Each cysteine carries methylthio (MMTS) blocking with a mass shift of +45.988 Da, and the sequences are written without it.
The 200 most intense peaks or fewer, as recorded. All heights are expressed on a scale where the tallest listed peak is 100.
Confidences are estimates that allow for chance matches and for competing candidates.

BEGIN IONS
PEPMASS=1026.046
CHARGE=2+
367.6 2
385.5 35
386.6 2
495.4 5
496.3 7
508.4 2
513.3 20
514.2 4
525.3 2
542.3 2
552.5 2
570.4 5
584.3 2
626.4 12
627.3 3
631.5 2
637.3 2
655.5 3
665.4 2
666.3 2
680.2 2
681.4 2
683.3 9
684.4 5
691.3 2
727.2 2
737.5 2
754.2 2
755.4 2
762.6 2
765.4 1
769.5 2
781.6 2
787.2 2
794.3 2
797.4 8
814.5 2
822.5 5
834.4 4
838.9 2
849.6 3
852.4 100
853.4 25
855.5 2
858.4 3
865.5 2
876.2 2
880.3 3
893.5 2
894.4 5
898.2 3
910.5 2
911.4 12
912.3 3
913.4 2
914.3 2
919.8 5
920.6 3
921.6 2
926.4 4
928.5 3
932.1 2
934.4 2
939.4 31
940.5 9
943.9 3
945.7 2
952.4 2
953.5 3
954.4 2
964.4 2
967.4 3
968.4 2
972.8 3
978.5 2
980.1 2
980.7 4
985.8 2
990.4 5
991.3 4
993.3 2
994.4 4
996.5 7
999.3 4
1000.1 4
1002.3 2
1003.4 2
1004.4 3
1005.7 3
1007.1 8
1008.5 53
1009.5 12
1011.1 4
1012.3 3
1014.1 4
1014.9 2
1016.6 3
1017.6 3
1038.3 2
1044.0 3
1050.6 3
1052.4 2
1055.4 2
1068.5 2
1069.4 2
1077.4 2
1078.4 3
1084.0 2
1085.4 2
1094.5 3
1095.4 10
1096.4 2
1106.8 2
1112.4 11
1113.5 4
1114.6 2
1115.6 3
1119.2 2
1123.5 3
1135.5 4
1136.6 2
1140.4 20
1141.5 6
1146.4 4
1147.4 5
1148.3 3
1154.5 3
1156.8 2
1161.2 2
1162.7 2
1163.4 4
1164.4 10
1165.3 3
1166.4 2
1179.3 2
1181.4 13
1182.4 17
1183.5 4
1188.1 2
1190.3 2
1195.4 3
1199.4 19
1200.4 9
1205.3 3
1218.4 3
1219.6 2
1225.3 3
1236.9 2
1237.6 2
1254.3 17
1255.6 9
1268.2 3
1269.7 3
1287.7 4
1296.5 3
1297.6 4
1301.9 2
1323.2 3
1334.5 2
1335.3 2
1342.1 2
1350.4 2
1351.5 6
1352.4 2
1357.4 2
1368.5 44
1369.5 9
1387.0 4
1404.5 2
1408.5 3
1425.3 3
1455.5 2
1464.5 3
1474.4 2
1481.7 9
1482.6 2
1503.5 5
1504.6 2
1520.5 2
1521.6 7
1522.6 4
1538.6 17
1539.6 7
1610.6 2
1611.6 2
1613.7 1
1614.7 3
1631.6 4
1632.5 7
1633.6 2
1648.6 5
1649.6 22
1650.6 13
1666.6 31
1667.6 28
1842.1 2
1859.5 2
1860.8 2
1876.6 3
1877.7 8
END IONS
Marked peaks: 385.5 is y3+, 386.6 is y3+ isotope, 513.3 is y4+, 514.2 is y4+ isotope, 626.4 is y5+, 627.3 is y5+ isotope, 683.3 is b6+, 797.4 is b7+, 834.4 is y7-H2O+, 852.4 is y7+, 853.4 is y7+ isotope, 894.4 is b8-NH3+, 911.4 is b8+, 912.3 is b8+ isotope, 939.4 is y8+, 940.5 is y8+ isotope, 1008.5 is b9-NH3+ or y9-H2O+, 1094.5 is b10-H2O+, 1095.4 is b10-NH3+, 1096.4 is b10-NH3+ isotope, 1112.4 is b10+, 1113.5 is b10+ isotope, 1123.5 is y10-NH3+, 1140.4 is y10+, 1141.5 is y10+ isotope, 1181.4 is b11-H2O+, 1182.4 is b11-NH3+, 1183.5 is b11-NH3+ isotope, 1199.4 is b11+, 1200.4 is b11+ isotope, 1254.3 is y11+, 1296.5 is b12+, 1350.4 is y12-H2O+, 1368.5 is y12+, 1369.5 is y12+ isotope, 1408.5 is b13-NH3+, 1481.7 is y13+, 1482.6 is y13+ isotope, 1521.6 is b14-NH3+, 1522.6 is b14-NH3+ isotope, 1538.6 is b14+, 1539.6 is b14+ isotope, 1648.6 is b15-H2O+, 1649.6 is b15-NH3+, 1650.6 is b15-NH3+ isotope, 1666.6 is b15+, 1667.6 is b15+ isotope
Matches:
#1 IVLDEINNNSSPELQPLR: confident, 99%
Modified residues: none; Theoretical neutral mass: 2050.0695 Da; Matched intensity: 61%; Bonds covered: 10 of 17; Source protein: Coatomer subunit epsilon (BEMITA_LOCUS7579, A0A9P0F3X6); Residues: 120-137; Species: Bemisia tabaci; Measured neutral mass: 2050.077 Da; Order not fixed by the main ion series: I1-E5, N9-S10, P16-R18

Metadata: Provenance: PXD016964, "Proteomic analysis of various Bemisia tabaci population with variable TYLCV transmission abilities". The sample was obtained from Bemisia tabaci. Conditions of this sample: material: whole adult insects; medium: cotton seedlings. Digestion of the proteins employed trypsin. Spectra were acquired on LTQ Orbitrap Velos. Fragment m/z values are accurate only to about 0.5.